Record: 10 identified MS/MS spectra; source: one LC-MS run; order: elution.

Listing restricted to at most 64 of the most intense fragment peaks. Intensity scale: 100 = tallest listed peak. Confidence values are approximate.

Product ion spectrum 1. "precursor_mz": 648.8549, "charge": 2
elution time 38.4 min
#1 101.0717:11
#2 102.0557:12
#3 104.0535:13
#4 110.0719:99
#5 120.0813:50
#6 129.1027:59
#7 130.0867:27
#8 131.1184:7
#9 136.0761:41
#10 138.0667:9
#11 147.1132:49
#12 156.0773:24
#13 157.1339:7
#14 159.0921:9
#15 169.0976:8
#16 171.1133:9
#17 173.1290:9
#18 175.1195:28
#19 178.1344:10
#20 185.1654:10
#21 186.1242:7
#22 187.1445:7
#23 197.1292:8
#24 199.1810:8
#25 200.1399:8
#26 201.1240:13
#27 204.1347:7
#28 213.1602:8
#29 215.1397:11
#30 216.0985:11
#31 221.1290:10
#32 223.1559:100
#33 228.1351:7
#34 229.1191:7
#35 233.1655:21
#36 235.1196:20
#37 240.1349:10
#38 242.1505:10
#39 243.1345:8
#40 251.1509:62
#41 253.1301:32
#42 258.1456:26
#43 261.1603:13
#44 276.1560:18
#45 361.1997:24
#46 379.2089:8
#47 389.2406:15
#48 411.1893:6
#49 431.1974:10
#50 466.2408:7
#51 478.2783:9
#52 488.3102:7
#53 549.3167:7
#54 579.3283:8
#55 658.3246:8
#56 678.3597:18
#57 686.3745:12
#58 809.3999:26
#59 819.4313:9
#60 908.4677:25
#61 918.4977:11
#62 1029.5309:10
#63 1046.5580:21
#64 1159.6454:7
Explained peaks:
imm. Q 101.07
imm. E 102.06
imm. M 104.05
imm. H 110.07
y1-H2O 129.10
y1-NH3 130.09
y1 147.11
VA internal 171.11
VI-CO internal 185.17
QV-CO internal 200.14
VI internal 213.16
IE-CO internal 215.14
a2 223.16
QV internal 228.14
IQ internal 242.15
IE internal 243.13
b2 251.15
y2-H2O 258.15
y2 276.16
b3-H2O 361.20
b3 379.21
y3 389.24
VAEM internal 431.20
b4 478.28
y4 488.31
b5 549.32
b6 678.36
b7 809.40
y7 819.43
b8 908.47
y8 918.50
y9-NH3 1029.53
y9 1046.56
y10 1159.65
Peptide: HIQVAEMVIEK [99%]
Modifications: none; Elemental formula: C57H97N15O17S; Calculated mass: 1295.6908 Da; Error: +3.5 ppm; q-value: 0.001

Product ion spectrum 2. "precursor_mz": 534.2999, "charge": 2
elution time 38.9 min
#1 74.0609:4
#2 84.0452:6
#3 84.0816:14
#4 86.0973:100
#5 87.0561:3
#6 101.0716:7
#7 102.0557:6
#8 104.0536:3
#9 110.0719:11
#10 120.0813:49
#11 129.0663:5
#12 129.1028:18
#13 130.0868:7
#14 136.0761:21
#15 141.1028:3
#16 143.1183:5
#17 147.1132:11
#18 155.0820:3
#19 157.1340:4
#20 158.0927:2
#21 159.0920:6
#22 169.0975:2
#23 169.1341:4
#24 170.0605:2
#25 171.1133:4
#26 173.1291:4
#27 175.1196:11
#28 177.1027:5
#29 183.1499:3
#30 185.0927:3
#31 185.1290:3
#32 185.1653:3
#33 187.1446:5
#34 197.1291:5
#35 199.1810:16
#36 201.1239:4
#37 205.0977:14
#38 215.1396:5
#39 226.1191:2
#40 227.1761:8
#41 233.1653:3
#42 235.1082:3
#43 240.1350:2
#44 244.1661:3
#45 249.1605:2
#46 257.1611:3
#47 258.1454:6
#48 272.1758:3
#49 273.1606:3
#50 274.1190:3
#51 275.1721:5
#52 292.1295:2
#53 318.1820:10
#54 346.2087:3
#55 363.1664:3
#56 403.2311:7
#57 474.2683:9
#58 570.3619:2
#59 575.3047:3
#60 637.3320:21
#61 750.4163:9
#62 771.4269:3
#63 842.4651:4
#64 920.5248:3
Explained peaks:
imm. Q-NH3 84.05
imm. K-NH3 84.08
imm. L/I 86.10
imm. Q 101.07
imm. F 120.08
AG internal 129.07
y1-H2O 129.10
y1-NH3 130.09
imm. Y 136.08
GI-CO internal 143.12
y1 147.11
GI internal 171.11
a2 177.10
II-CO internal 199.18
b2 205.10
II internal 227.18
YA internal 235.11
y2-H2O 257.16
y2-NH3 258.15
y2 275.17
YAG internal 292.13
b3 318.18
y3 346.21
YAGA internal 363.17
y4 403.23
y5 474.27
y6 637.33
y7 750.42
y9 920.52
Peptide: FGIIYAGAQK [99%]
Modifications: none; Elemental formula: C51H78N12O13; Calculated mass: 1066.5811 Da; Error: +3.9 ppm; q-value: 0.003

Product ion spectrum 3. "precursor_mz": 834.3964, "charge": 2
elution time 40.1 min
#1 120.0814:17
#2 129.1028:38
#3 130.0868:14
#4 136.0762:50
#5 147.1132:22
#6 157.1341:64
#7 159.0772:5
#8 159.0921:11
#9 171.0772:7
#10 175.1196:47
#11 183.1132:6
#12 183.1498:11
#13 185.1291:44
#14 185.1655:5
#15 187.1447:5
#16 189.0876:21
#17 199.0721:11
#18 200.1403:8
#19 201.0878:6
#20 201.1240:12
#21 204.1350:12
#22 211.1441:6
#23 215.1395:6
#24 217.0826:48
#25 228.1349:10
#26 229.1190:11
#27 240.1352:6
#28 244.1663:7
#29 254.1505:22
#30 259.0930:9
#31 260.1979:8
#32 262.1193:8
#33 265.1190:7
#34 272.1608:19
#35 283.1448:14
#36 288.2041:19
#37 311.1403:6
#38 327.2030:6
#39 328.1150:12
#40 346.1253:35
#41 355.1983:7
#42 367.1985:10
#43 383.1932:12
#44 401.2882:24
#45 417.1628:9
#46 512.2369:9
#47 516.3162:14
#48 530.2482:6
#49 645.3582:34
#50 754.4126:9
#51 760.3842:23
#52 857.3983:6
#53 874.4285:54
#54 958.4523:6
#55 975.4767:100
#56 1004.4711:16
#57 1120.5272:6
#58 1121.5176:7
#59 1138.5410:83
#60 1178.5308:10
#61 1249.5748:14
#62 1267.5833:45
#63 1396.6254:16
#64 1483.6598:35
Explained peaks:
imm. Y 136.08
a2 157.13
y1 175.12
LS-H2O internal 183.11
b2 185.13
SE-CO internal 189.09
SE-H2O internal 199.07
LS internal 201.12
SE internal 217.08
DI internal 229.12
a3 244.17
b3-H2O 254.15
EE internal 259.09
YT internal 265.12
b3 272.16
y2 288.20
SEE-H2O internal 328.12
SEE internal 346.13
b4-H2O 383.19
y3 401.29
b5-H2O 512.24
y4 516.32
b5 530.25
y5 645.36
y6 760.38
y7-NH3 857.40
y7 874.43
y8-NH3 958.45
y8 975.48
y9-H2O 1120.53
y9-NH3 1121.52
y9 1138.54
y10-H2O 1249.57
y10 1267.58
y11 1396.63
y12 1483.66
Peptide: ALSEEYTNDEDIIR [99%]
Modifications: none; Elemental formula: C70H110N18O29; Calculated mass: 1666.7686 Da; Error: +5.8 ppm; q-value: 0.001

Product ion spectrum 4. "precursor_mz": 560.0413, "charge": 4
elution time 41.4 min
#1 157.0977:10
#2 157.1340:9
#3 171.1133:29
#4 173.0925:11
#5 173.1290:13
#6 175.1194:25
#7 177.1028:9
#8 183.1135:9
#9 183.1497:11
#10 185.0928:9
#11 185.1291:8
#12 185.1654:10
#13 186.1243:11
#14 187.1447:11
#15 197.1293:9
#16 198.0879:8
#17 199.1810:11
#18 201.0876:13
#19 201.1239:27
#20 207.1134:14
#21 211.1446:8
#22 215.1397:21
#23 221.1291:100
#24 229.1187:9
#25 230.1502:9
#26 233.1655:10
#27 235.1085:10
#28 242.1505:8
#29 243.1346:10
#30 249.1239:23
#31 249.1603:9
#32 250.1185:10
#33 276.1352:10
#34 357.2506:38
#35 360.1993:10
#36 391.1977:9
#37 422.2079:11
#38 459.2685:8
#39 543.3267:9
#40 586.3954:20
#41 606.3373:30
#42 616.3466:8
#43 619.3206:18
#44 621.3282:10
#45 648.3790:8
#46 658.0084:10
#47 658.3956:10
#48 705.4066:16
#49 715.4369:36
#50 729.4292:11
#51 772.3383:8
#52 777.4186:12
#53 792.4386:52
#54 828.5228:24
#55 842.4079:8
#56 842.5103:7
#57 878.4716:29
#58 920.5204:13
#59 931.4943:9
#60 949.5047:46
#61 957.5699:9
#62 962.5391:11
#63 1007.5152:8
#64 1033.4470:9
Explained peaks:
a2 221.13
b2 249.12
y3 357.25
DKF internal 391.20
y5 586.40
y6 715.44
y7 828.52
y8 957.57
Peptide: TFQPSDKFEEAEIETKPIK [90%]
Modifications: none; Elemental formula: C101H157N23O34; Calculated mass: 2236.1263 Da; Error: +4.4 ppm; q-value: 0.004

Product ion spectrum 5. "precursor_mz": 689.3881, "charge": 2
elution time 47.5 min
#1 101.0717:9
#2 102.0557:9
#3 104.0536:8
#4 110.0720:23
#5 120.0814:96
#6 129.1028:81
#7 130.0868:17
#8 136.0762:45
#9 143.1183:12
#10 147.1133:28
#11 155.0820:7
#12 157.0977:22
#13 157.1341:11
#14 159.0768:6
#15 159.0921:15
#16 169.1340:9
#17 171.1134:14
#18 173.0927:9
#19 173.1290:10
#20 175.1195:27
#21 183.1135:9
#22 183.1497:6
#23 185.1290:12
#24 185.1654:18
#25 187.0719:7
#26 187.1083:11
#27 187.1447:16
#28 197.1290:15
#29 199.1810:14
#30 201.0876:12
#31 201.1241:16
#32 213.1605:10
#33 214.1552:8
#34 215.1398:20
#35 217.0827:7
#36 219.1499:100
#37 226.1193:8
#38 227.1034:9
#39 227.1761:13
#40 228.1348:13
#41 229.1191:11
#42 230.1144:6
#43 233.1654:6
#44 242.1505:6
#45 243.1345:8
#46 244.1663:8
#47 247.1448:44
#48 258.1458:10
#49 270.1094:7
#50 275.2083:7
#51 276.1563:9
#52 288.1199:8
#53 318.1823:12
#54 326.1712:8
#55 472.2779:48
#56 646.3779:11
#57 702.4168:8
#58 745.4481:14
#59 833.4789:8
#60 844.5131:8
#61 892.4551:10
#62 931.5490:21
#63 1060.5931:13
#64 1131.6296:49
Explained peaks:
imm. E 102.06
imm. F 120.08
y1-H2O 129.10
y1-NH3 130.09
y1 147.11
a2 219.15
b2 247.14
AES-H2O internal 270.11
y2 275.21
AES internal 288.12
b3 318.18
y5 646.38
y6 745.45
y7 844.51
y8 931.55
y9 1060.59
y10 1131.63
Peptide: FVAESVVEELKK [99%]
Modifications: none; Elemental formula: C63H104N14O20; Calculated mass: 1376.7551 Da; Error: +4.7 ppm; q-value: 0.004

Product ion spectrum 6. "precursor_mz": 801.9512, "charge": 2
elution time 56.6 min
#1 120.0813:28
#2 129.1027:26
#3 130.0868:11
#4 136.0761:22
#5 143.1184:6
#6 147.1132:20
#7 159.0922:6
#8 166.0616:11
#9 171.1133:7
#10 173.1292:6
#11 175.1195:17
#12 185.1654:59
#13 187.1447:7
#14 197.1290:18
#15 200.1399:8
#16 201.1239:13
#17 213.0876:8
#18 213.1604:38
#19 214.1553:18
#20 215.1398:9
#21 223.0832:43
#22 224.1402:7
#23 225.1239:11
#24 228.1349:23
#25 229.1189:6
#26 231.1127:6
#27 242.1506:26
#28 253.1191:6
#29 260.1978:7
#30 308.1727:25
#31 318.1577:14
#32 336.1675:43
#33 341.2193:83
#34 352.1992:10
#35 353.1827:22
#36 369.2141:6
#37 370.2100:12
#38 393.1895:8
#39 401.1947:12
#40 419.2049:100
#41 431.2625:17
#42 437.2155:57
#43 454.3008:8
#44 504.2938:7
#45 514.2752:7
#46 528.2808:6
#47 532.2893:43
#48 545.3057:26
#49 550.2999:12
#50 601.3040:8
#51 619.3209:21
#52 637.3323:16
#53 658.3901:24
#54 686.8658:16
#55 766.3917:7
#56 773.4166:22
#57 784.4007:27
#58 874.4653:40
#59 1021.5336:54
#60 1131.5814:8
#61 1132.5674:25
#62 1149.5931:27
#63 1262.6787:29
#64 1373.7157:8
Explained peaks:
imm. F 120.08
y1-H2O 129.10
y1-NH3 130.09
y1 147.11
a2 185.17
VQ-CO internal 200.14
DI-CO internal 201.12
b2 213.16
QL-CO internal 214.16
VQ internal 228.13
DI internal 229.12
QL internal 242.15
y2 260.20
b3 341.22
QLQ internal 370.21
y4 431.26
b4 454.30
y5-NH3 528.28
y5 545.31
y6 658.39
y12-H2O^2 686.87
y7 773.42
y8 874.47
y9 1021.53
y10-H2O 1131.58
y10-NH3 1132.57
y10 1149.59
y11 1262.68
y12-NH3 1373.72
Peptide: LVQLQFTDINGNIK [99%]
Modifications: none; Elemental formula: C72H119N19O22; Calculated mass: 1601.8777 Da; Error: +6.3 ppm; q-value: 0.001

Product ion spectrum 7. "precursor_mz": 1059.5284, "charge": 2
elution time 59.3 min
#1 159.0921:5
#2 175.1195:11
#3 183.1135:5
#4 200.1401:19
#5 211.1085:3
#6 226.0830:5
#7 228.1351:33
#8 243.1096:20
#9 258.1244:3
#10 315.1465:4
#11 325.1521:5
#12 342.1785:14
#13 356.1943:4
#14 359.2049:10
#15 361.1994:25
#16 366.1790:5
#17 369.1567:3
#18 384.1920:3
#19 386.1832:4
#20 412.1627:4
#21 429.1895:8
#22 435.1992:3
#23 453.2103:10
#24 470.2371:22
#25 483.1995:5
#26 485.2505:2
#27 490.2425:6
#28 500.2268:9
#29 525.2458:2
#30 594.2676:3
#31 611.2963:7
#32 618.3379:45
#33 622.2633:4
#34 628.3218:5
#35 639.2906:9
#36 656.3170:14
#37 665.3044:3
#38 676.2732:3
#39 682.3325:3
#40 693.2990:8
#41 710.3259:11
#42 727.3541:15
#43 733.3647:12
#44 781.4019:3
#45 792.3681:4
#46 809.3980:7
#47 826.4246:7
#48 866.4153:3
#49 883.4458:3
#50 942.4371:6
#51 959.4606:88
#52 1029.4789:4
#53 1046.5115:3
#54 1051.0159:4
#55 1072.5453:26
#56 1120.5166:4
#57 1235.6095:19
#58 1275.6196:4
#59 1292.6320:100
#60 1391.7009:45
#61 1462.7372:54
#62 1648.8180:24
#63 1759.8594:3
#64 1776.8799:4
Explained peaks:
imm. W 159.09
y1 175.12
a2 200.14
b2-NH3 211.11
b2 228.14
NQ internal 243.11
WA internal 258.12
QW internal 315.15
b3-NH3 325.15
b3 342.18
LNQ internal 356.19
y2 361.20
QWA internal 386.18
NQW internal 429.19
b4-NH3 453.21
b4 470.24
QWAV internal 485.25
y3 490.24
NQWA internal 500.23
y4 618.34
a5 628.32
b5-NH3 639.29
b5 656.32
b6-NH3 710.33
b6 727.35
y5 733.36
b7-NH3 809.40
b7 826.42
b8-NH3 866.42
b8 883.45
y7-NH3 942.44
y7 959.46
b9-NH3 1029.48
b9 1046.51
precursor-NH3^2 1051.02
y8 1072.55
y9 1235.61
y10 1292.63
y11 1391.70
y12 1462.74
y13 1648.82
y14-NH3 1759.86
y14 1776.88
Peptide: NLNQWAVGYIPEDKEWR [99%]
Modifications: none; Elemental formula: C97H140N26O28; Calculated mass: 2117.0330 Da; Error: +4.3 ppm; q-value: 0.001

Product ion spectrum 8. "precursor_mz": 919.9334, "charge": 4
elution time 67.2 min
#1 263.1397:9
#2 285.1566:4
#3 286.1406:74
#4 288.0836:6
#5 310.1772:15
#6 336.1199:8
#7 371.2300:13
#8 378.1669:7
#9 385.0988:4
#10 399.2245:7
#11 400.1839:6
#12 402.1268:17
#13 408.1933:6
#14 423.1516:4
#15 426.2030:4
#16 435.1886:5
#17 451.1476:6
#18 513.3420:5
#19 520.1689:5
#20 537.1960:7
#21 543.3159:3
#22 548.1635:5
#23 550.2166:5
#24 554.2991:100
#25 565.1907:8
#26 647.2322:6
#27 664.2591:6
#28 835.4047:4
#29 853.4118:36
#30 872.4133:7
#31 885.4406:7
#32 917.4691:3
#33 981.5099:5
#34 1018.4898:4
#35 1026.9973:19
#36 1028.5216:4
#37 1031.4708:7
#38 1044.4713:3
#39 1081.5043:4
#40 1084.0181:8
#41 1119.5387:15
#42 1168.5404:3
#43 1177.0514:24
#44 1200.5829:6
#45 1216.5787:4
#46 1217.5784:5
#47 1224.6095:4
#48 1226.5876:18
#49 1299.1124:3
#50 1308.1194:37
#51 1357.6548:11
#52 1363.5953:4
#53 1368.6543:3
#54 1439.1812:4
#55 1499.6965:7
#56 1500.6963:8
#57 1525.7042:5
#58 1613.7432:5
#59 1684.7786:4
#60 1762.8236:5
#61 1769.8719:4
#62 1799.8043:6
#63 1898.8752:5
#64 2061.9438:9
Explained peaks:
YV internal 263.14
GIN internal 285.16
b3 286.14
DGD internal 288.08
y2 310.18
GDY internal 336.12
a4 371.23
DYV internal 378.17
b4 399.22
GIND internal 400.18
NDGD internal 402.13
PFY internal 408.19
YVY internal 426.20
GDYV internal 435.19
DGDY internal 451.15
y4 554.30
y7-H2O 835.40
y7 853.41
y22^3 872.41
y14^2 885.44
y8 981.51
y17-NH3^2 1018.49
y17^2 1027.00
b10-H2O 1044.47
y18^2 1084.02
y19^2 1119.54
y20-NH3^2 1168.54
y20^2 1177.05
y21-H2O^2 1217.58
y10 1224.61
y21^2 1226.59
y22-H2O^2 1299.11
y22^2 1308.12
y23^2 1357.65
y24^2 1439.18
y12-NH3 1499.70
y12-NH3 M+1 1500.70
y14 1769.87
Peptide: DLGINDGDYVYVDANPADRPYEGWKPSDPFYK [99%]
Modifications: none; Elemental formula: C168H234N40O54; Calculated mass: 3675.6794 Da; Error: +6.8 ppm; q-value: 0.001

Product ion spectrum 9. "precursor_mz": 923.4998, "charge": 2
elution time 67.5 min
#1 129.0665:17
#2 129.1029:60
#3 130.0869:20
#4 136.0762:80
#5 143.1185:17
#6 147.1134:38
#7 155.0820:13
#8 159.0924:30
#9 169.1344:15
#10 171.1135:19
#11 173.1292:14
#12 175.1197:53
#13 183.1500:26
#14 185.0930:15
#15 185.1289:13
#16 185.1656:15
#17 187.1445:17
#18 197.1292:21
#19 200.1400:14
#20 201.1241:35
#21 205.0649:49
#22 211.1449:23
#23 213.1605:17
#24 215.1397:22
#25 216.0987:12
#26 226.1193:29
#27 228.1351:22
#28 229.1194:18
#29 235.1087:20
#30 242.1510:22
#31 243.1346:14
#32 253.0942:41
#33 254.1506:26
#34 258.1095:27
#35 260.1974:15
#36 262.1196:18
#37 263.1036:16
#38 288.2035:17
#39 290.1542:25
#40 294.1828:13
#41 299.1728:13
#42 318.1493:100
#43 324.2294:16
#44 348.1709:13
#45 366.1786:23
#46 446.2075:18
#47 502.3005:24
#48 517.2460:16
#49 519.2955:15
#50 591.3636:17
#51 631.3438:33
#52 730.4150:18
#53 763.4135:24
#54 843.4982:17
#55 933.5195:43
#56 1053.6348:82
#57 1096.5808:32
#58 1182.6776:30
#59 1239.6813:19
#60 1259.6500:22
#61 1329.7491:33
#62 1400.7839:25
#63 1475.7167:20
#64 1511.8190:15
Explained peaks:
y1-H2O 129.10
y1-NH3 130.09
y1 147.11
b2 205.06
b3-CH4SO 254.15
y2 260.20
a3 290.15
GIQ internal 299.17
b3 318.15
PIL internal 324.23
b4 446.21
y5 502.30
b5 517.25
y6 631.34
y7 730.42
y8 843.50
y10 1053.63
y11 1182.68
y12 1329.75
y13 1400.78
y14-NH3 1511.82
Peptide: M[Oxidation]GIQAFEPILVEGNAIK [99%]
Modifications: oxidation on M1; Elemental formula: C83H136N20O25S; Calculated mass: 1844.9706 Da; Error: +7.8 ppm; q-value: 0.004

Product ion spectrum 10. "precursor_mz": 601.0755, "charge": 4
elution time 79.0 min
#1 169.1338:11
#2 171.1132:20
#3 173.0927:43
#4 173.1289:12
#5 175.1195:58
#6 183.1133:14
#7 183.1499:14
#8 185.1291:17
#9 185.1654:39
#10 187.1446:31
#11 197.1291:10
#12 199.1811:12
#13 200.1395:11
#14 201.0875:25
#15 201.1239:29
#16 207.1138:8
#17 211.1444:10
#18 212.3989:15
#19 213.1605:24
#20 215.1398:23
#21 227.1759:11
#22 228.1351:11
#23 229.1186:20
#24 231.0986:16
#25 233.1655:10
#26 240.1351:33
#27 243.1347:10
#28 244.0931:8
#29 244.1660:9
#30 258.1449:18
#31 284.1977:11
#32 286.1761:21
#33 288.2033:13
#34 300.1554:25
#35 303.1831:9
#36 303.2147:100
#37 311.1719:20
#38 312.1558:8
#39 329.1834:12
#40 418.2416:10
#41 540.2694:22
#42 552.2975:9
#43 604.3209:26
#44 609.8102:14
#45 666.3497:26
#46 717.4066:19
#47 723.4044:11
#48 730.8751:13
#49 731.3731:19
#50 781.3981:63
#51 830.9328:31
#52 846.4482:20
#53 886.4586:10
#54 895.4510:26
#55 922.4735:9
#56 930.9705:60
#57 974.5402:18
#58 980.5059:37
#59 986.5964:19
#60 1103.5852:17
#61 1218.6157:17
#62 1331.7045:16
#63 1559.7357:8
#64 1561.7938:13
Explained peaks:
VA internal 171.11
TA internal 173.09
VT-CO internal 173.13
y1 175.12
VT-H2O internal 183.11
AI internal 185.13
IV-CO internal 185.17
AE internal 201.09
VT internal 201.12
IV internal 213.16
EL-CO internal 215.14
EV internal 229.12
TE internal 231.10
b3-H2O 240.14
EL internal 243.13
b3 258.14
AIV internal 284.20
TAI internal 286.18
VAE internal 300.16
y2 303.21
b4-H2O 311.17
b4 329.18
y3 418.24
y8^2 552.30
y4 604.32
y9^2 609.81
y10^2 666.35
y5 717.41
b8-H2O 723.40
y11^2 730.88
y11^2 M+1 731.37
y12^2 781.40
y13^2 830.93
y6 846.45
y14^2 895.45
y15^2 930.97
y7 974.54
y16^2 980.51
y8 1103.59
y9 1218.62
y10 1331.70
y12 1561.79
Peptide: GVTAIVAEVTELDEKEIWDKR [99%]
Modifications: none; Elemental formula: C106H173N27O36; Calculated mass: 2400.2537 Da; Error: +8.0 ppm; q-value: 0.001

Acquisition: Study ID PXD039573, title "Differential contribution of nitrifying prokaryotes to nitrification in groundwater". Groundwater filtered on 0.2 µm filters; phenol-chloroform protein extraction, SDS-PAGE, in-gel trypsin digestion; nanoLC-MS/MS on Q Exactive HF with TriVersa NanoMate chip coupling; search against metagenome-assembled genome proteins. Recorded for this sample: material: groundwater filter biomass (0.2 µm); setting: karstic carbonate rock aquifer groundwater; extract: phenol-chloroform protein extract, in-gel tryptic digest. The peptides result from digestion with trypsin. MS instrument: Q Exactive HF | fragmentation: HCD.